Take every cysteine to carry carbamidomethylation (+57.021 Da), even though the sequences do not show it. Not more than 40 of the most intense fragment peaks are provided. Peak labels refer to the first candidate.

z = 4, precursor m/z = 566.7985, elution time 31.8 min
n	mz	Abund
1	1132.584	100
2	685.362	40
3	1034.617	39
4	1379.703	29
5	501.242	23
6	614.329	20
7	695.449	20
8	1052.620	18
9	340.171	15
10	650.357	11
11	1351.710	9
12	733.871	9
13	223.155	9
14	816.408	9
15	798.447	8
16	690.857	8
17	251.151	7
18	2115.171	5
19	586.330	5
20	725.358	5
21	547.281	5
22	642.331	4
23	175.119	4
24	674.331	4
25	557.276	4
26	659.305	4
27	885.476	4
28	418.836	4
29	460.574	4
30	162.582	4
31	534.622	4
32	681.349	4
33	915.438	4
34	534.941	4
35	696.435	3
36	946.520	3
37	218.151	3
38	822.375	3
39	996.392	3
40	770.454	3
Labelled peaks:
* 460.57 = y11+++
* 501.24 = b4
* 586.33 = a5
* 614.33 = b5
* 681.35 = y11-H2O++
* 685.36 = b6
* 725.36 = y12-NH3++
* 733.87 = y12++
* 770.45 = y6-NH3
* 798.45 = b7
* 885.48 = b8
* 1379.70 = y11
Putative IDs:
1. DRTQLAISPN[+0.9840]NHEVHIYKK	toss-up, 40%
2. DRTQLAISPNN[+0.9840]HEVHIYKK	long shot, 30%
Localization is not certain.
Neutral mass: 2263.165 Da

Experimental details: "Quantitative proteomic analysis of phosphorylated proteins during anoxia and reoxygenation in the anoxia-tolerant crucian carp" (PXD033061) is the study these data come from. Source species: Carassius carassius. Experimental condition: material: brain; extract: phosphopeptides (TiO2 enrichment). The digesting enzyme was trypsin. Instrument of acquisition: Q Exactive.